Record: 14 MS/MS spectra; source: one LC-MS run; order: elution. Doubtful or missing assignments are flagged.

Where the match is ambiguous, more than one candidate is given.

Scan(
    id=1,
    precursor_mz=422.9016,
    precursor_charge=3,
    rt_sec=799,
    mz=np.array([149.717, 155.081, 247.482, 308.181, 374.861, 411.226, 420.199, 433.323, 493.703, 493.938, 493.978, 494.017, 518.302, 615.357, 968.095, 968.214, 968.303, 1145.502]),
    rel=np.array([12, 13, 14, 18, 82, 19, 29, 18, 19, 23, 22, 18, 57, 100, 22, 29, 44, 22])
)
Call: QATHLTPTNRK (tentative)
Ions assigned: 308.181 is y5^2, 420.199 is b4-H2O, 518.302 is y4, 615.357 is y5

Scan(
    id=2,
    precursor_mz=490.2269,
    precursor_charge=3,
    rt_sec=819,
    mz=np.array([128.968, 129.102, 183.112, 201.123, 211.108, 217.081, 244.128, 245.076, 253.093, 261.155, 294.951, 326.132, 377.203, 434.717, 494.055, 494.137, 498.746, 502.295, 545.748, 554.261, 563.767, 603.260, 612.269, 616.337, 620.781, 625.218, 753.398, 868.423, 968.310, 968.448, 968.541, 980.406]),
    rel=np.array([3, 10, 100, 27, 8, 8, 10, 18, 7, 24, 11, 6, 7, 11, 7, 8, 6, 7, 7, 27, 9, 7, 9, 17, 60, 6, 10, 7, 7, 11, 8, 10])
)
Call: EVDEQDHNIQNK (firm)
PTMs: none | Calculated monoisotopic mass: 1467.6590 Da | Matched intensity: 59% | Cleavages seen: 7 of 11
Ions assigned: 129.102 is y1-H2O, 201.123 is a2, 211.108 is b2-H2O, 217.081 is internal DE-CO, 244.128 is y2-NH3, 245.076 is internal DE, 253.093 is internal DH, 261.155 is y2, 326.132 is b3-H2O, 377.203 is y6^2, 434.717 is y7^2, 498.746 is y8^2, 502.295 is y4, 554.261 is y9-H2O^2, 612.269 is y10-NH3^2, 616.337 is y5, 620.781 is y10^2, 753.398 is y6, 868.423 is y7

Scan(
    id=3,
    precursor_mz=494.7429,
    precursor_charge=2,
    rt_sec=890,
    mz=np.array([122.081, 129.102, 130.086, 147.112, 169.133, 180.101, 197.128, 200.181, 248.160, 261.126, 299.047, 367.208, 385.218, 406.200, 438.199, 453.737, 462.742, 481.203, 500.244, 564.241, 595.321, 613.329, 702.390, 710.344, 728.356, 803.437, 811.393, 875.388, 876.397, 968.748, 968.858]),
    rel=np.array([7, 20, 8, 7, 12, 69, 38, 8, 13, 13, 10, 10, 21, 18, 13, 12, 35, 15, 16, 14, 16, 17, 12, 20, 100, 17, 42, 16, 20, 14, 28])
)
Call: LM[+15.9949]DLDHTK (firm)
PTMs: oxidation on M2 | Calculated monoisotopic mass: 987.4695 Da | Matched intensity: 66% | Cleavages seen: 7 of 7
Ions assigned: 129.102 is y1-H2O, 130.086 is y1-NH3, 147.112 is y1, 197.128 is b2-CH4SO, 248.160 is y2, 261.126 is b2, 367.208 is y3-H2O, 385.218 is y3, 406.200 is y7-CH4SO^2, 438.199 is y7^2, 462.742 is precursor-CH4SO^2, 481.203 is internal DLDH, 500.244 is y4, 595.321 is y5-H2O, 613.329 is y5, 710.344 is y6-H2O, 728.356 is y6, 811.393 is y7-CH4SO, 875.388 is y7

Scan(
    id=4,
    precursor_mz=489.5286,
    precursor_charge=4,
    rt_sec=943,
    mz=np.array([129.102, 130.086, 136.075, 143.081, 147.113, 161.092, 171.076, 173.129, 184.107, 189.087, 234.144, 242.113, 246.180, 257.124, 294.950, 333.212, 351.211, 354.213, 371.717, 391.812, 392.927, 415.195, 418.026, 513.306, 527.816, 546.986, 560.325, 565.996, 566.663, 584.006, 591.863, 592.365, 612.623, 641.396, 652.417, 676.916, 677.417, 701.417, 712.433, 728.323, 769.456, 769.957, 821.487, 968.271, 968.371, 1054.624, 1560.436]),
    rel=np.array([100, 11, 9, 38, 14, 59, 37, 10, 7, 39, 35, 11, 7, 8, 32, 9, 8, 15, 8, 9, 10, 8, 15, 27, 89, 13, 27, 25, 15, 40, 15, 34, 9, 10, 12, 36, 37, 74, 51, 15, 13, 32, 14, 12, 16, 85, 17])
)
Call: STAGTNAAVKPGAKPTAVVSK (firm)
PTMs: none | Calculated monoisotopic mass: 1954.0847 Da | Matched intensity: 71% | Cleavages seen: 13 of 20
Ions assigned: 129.102 is y1-H2O, 130.086 is y1-NH3, 143.081 is internal AA, 147.113 is y1, 161.092 is a2, 171.076 is b2-H2O, 189.087 is b2, 234.144 is y2, 242.113 is b3-H2O, 257.124 is internal NAA, 333.212 is y3, 351.211 is y7^2, 354.213 is internal KPGA, 513.306 is y16^3, 527.816 is y11^2, 546.986 is y17^3, 565.996 is y18^3, 591.863 is y12^2, 641.396 is y13^2, 676.916 is y14^2, 677.417 is y14^2+i, 701.417 is y7, 712.433 is y15^2, 769.456 is y16^2, 1054.624 is y11

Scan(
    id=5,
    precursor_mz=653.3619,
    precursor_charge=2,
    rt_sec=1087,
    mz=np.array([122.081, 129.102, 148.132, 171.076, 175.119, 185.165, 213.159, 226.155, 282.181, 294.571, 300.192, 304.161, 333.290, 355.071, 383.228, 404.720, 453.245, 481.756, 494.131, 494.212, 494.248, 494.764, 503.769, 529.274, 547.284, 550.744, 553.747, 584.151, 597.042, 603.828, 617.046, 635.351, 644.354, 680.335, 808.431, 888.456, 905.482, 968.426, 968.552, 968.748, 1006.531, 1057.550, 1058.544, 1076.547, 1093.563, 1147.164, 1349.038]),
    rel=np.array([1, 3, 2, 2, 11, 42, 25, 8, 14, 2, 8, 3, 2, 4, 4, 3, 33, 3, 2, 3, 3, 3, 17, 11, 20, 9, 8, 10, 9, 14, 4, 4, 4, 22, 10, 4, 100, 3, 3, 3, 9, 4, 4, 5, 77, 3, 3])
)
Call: VISTPKYNVER (firm)
PTMs: none | Calculated monoisotopic mass: 1304.7089 Da | Matched intensity: 79% | Cleavages seen: 8 of 10
Ions assigned: 175.119 is y1, 185.165 is a2, 213.159 is b2, 226.155 is internal PK, 282.181 is b3-H2O, 300.192 is b3, 304.161 is y2, 383.228 is b4-H2O, 404.720 is y6^2, 453.245 is y7^2, 494.764 is y8-H2O^2, 503.769 is y8^2, 547.284 is y9^2, 603.828 is y10^2, 644.354 is precursor-H2O^2, 680.335 is y5, 808.431 is y6, 888.456 is y7-NH3, 905.482 is y7, 1006.531 is y8, 1093.563 is y9

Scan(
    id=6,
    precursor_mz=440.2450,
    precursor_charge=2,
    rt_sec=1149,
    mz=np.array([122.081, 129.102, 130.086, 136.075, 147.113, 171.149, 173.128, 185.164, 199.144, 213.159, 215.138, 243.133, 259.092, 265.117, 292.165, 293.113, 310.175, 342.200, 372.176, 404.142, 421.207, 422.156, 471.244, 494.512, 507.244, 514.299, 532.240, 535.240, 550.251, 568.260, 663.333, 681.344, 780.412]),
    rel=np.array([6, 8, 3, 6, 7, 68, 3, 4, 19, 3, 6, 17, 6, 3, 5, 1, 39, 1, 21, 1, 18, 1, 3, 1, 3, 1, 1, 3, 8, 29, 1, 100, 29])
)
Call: VVIEEYK (firm)
PTMs: none | Calculated monoisotopic mass: 878.4749 Da | Matched intensity: 96% | Cleavages seen: 5 of 6
Ions assigned: 129.102 is y1-H2O, 130.086 is y1-NH3, 136.075 is immonium Y, 147.113 is y1, 171.149 is a2, 185.164 is internal VI-CO, 199.144 is b2, 213.159 is internal VI, 215.138 is internal IE-CO, 243.133 is internal IE, 259.092 is internal EE, 265.117 is internal EY-CO, 292.165 is y2-H2O, 293.113 is internal EY, 310.175 is y2, 342.200 is internal VIE, 372.176 is internal IEE, 404.142 is internal EEY-H2O, 421.207 is y3-H2O, 422.156 is internal EEY, 471.244 is internal VIEE, 535.240 is internal IEEY, 550.251 is y4-H2O, 568.260 is y4, 663.333 is y5-H2O, 681.344 is y5, 780.412 is y6

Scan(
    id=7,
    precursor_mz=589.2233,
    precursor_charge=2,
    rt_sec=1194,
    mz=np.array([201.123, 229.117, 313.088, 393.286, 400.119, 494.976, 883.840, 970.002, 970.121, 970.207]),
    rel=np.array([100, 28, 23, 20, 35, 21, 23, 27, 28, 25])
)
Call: DIAEDAYSM[+15.9949]M[+15.9949] (good)
PTMs: oxidation on M9 and oxidation on M10 | Calculated monoisotopic mass: 1176.4315 Da | Matched intensity: 56% | Cleavages seen: 3 of 9
Ions assigned: 201.123 is a2, 229.117 is b2, 313.088 is y2, 400.119 is y3

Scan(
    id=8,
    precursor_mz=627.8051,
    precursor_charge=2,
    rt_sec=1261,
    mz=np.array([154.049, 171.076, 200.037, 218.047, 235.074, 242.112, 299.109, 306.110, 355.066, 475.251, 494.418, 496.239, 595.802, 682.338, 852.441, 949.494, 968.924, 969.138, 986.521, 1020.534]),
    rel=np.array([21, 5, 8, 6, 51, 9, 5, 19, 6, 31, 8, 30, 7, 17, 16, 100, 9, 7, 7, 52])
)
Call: SM[+15.9949]APGISVYGEK (good)
PTMs: oxidation on M2 | Calculated monoisotopic mass: 1253.5962 Da | Matched intensity: 81% | Cleavages seen: 5 of 11
Ions assigned: 171.076 is b2-CH4SO, 235.074 is b2, 242.112 is b3-CH4SO, 306.110 is b3, 475.251 is y9^2, 496.239 is y4, 595.802 is precursor-CH4SO^2, 682.338 is y6, 852.441 is y8, 949.494 is y9, 1020.534 is y10

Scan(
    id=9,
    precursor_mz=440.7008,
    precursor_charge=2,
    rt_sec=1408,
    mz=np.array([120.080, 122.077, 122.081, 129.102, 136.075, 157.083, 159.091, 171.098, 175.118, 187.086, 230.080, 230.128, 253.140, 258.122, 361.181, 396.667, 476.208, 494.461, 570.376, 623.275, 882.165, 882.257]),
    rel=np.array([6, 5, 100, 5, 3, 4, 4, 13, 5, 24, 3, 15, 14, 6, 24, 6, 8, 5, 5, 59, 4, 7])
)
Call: AWFDGER (firm)
PTMs: none | Calculated monoisotopic mass: 879.3875 Da | Matched intensity: 40% | Cleavages seen: 4 of 6
Ions assigned: 120.080 is immonium F, 159.091 is immonium W, 175.118 is y1, 230.128 is a2, 258.122 is b2, 361.181 is y3, 396.667 is y6-NH3^2, 476.208 is y4, 623.275 is y5

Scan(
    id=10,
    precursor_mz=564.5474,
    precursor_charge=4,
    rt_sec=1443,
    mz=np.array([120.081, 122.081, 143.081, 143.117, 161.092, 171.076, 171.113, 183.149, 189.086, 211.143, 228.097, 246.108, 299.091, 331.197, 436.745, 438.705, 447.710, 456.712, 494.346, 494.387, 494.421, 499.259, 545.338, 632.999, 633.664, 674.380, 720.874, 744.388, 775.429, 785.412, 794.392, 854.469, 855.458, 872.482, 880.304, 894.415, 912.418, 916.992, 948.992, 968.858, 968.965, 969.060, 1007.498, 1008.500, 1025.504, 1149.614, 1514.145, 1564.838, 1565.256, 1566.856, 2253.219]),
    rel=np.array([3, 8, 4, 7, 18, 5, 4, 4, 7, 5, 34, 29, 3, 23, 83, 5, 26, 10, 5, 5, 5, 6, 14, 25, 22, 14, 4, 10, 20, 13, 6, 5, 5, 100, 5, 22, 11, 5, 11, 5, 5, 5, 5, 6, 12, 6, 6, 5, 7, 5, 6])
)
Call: TSGIPLVM[+15.9949]HGSSSIPTELREK (good)
PTMs: oxidation on M8 | Calculated monoisotopic mass: 2254.1627 Da | Matched intensity: 61% | Cleavages seen: 9 of 20
Ions assigned: 143.117 is internal GI-CO, 161.092 is a2, 171.076 is b2-H2O, 171.113 is internal GI, 183.149 is internal IP-CO, 189.086 is b2, 211.143 is internal IP, 228.097 is b3-H2O, 246.108 is b3, 436.745 is y7^2, 545.338 is y4, 632.999 is y17^3, 674.380 is y5, 720.874 is y13^2, 775.429 is y6, 794.392 is y14^2, 854.469 is y7-H2O, 855.458 is y7-NH3, 872.482 is y7, 916.992 is y17-CH4SO^2, 948.992 is y17^2

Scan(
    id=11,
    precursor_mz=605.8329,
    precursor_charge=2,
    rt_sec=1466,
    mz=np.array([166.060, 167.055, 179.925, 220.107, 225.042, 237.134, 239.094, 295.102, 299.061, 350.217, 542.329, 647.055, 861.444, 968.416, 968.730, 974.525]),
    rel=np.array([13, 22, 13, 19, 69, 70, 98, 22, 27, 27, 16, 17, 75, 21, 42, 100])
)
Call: VHIFGDIQGPK (good)
PTMs: none | Calculated monoisotopic mass: 1209.6506 Da | Matched intensity: 44% | Cleavages seen: 3 of 10
Ions assigned: 237.134 is b2, 350.217 is b3, 542.329 is y5, 861.444 is y8, 974.525 is y9

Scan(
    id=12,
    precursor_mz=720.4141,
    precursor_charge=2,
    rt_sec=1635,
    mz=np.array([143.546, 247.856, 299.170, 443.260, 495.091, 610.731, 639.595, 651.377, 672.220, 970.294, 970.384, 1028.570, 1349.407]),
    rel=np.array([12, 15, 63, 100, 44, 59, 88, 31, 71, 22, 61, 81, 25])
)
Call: IANLGSLTNLPQAK (tentative)
Ions assigned: 299.170 is b3, 443.260 is y4, 651.377 is b7-H2O, 1028.570 is y10

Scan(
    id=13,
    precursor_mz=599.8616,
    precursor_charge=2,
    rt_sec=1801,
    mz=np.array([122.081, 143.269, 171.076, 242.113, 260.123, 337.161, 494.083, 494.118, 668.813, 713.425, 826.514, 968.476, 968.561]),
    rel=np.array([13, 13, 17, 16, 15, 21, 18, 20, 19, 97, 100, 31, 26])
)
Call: TSALLINLTPR (good)
PTMs: none | Calculated monoisotopic mass: 1197.7081 Da | Matched intensity: 60% | Cleavages seen: 3 of 10
Ions assigned: 171.076 is b2-H2O, 242.113 is b3-H2O, 260.123 is b3, 713.425 is b7, 826.514 is b8

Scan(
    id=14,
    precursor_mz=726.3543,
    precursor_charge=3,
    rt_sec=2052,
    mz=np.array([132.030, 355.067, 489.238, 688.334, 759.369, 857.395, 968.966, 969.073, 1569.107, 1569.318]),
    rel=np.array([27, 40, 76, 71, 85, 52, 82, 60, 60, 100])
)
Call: M[+15.9949]VVPEVDAIFSDVAQADQAR (tentative)
Ions assigned: 489.238 is y4, 688.334 is y6, 759.369 is y7, 857.395 is b8

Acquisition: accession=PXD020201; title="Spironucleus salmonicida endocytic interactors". Organism: Spironucleus salmonicida. The sample: extract: native anti-HA co-immunoprecipitation eluate. The protease here was trypsin. Acquisition instrument: Orbitrap Fusion Lumos.